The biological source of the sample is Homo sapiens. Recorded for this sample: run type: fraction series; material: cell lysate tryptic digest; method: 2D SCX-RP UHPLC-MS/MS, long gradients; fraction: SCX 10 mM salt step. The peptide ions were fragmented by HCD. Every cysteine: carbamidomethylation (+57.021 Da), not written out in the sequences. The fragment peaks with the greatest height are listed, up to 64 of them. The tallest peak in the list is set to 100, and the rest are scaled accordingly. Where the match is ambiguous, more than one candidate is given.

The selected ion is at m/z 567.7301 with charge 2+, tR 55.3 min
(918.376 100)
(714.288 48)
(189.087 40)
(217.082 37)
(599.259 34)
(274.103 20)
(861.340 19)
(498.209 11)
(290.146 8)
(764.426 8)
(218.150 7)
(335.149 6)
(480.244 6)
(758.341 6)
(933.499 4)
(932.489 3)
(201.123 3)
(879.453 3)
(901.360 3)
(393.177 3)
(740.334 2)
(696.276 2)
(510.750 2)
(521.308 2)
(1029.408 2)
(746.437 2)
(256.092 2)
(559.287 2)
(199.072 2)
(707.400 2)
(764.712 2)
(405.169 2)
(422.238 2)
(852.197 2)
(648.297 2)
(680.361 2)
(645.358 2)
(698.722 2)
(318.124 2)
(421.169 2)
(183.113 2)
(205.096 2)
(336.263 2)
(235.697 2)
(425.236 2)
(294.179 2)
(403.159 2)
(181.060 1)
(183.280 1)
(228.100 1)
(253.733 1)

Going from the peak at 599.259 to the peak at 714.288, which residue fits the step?
The interval measures 115.029 and matches aspartate (D), residue mass 115.027.

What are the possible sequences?
1. SEGFDTYRC (confidence 0.99)

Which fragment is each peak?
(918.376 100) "y7"
(714.288 48) "y5"
(189.087 40) "a2"
(217.082 37) "b2"
(599.259 34) "y4"
(274.103 20) "b3"
(861.340 19) "none"
(498.209 11) "y3"
(290.146 8) "none"
(764.426 8) "none"
(218.150 7) "none"
(335.149 6) "y2"
(480.244 6) "none"
(758.341 6) "none"
(933.499 4) "none"
(932.489 3) "none"
(201.123 3) "none"
(879.453 3) "none"
(901.360 3) "y7-NH3"
(393.177 3) "a4"
(740.334 2) "none"
(696.276 2) "y5-H2O"
(510.750 2) "none"
(521.308 2) "none"
(1029.408 2) "y8-H2O"
(746.437 2) "none"
(256.092 2) "b3-H2O"
(559.287 2) "none"
(199.072 2) "b2-H2O"
(707.400 2) "none"
(764.712 2) "none"
(405.169 2) "none"
(422.238 2) "none"
(852.197 2) "none"
(648.297 2) "none"
(680.361 2) "none"
(645.358 2) "none"
(698.722 2) "none"
(318.124 2) "y2-NH3"
(421.169 2) "b4"
(183.113 2) "none"
(205.096 2) "GF internal"
(336.263 2) "none"
(235.697 2) "none"
(425.236 2) "none"
(294.179 2) "none"
(403.159 2) "b4-H2O"
(181.060 1) "none"
(183.280 1) "none"
(228.100 1) "none"
(253.733 1) "none"

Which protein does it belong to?
Proliferating cell nuclear antigen (PCNA, P12004), residues 54 to 62.

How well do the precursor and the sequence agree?
Calculated m/z: 567.7297; error: +0.8 ppm.